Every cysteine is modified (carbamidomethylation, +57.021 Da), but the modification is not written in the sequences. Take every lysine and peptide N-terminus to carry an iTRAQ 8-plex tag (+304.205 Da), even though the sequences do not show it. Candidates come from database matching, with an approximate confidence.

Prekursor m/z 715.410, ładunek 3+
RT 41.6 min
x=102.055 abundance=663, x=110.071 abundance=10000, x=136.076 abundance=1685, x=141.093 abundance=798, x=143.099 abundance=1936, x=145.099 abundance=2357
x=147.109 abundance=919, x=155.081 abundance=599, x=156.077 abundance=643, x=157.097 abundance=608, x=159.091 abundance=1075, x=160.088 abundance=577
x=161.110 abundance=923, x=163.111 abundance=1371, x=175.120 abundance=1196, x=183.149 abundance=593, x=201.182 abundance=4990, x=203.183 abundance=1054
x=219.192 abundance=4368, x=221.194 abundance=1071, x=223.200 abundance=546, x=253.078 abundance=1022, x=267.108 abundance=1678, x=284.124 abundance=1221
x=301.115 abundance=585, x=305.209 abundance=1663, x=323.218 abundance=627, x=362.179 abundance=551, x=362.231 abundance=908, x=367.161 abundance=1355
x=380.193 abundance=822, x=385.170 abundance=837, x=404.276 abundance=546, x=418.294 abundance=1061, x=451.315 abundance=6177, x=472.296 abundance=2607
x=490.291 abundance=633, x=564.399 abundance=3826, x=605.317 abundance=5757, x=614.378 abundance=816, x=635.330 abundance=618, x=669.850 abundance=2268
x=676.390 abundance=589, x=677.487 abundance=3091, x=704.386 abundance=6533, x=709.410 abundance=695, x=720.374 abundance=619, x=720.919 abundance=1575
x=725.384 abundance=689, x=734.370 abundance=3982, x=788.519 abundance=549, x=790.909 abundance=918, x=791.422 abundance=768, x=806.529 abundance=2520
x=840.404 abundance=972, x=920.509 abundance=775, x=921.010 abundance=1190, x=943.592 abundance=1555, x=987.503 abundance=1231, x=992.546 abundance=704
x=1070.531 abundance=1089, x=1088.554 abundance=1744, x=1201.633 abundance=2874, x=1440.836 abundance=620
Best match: GQDVPGETLHEILK
Confidence in the match: 99%
Share of listed intensity explained: 64%; Cleavages seen: 11 of 13; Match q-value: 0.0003
Assigned peaks:
  110.07 imm H
  704.39 b4+
  451.32 y1+
  605.32 b3+
  734.37 b11++
  564.40 y2+
  677.49 y3+
  1201.63 b9+
  472.30 y5++
  806.53 y4+
  669.85 b10++
  1088.55 b8+
  267.11 internal HE
  305.21 intact tag
  720.92 y10++
  943.59 y5+
  987.50 b7+
  284.12 internal PGE
  1070.53 b8-H2O+
  790.91 b12++
  362.23 b1+
  385.17 internal PGET
  380.19 internal LHE
  709.41 precursor-H2O+++
  102.06 imm E
  490.29 b2+
  1440.84 y10+
  155.08 internal PG
  676.39 a4+
  362.18 internal LHE-H2O
  788.52 y4-H2O+

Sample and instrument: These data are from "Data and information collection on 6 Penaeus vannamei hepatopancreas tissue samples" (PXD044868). The sample was sourced from Penaeus vannamei. Recorded for this sample: material: hepatopancreas; treatment: white spot syndrome virus infection; time: 12 h post infection. Protease for the digest: trypsin. Source instrument: Q Exactive HF.